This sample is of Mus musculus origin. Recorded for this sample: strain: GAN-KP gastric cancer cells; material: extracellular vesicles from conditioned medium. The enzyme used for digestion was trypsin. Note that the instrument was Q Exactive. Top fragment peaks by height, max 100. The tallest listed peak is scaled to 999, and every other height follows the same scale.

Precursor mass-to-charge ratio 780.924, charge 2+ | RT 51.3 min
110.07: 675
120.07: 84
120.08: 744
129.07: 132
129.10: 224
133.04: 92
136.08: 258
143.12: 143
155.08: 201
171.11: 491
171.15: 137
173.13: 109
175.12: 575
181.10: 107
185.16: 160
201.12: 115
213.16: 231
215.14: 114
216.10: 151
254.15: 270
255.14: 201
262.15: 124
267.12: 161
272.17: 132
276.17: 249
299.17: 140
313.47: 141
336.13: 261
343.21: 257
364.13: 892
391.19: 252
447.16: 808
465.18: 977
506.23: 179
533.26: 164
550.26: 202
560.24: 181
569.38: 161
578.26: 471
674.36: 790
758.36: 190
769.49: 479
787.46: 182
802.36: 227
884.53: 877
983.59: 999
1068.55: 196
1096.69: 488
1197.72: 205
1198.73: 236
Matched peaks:
983.59 y9
465.18 b4
364.13 b3
884.53 y8
447.16 b4-H2O
110.07 immonium H
175.12 y1
769.49 y7
578.26 b5
336.13 a3
343.21 y3
1198.73 y11 isotope
213.16 IV internal
1197.72 y11
550.26 a5
255.14 y2-NH3
560.24 b5-H2O
569.38 y5
185.16 IV-CO internal
272.17 y2
201.12 TV internal
215.14 TI internal
173.13 TV-CO internal
Interpretation: [-17.0265]-QDHTIVDTVLLAPR (prob. 99%)
Modifications: cyclisation to pyroglutamate on the N-terminus | Theoretical neutral mass: 1559.8308 Da | Protein: Integrin beta-4 (Itgb4, A2A863) | Species: Mus musculus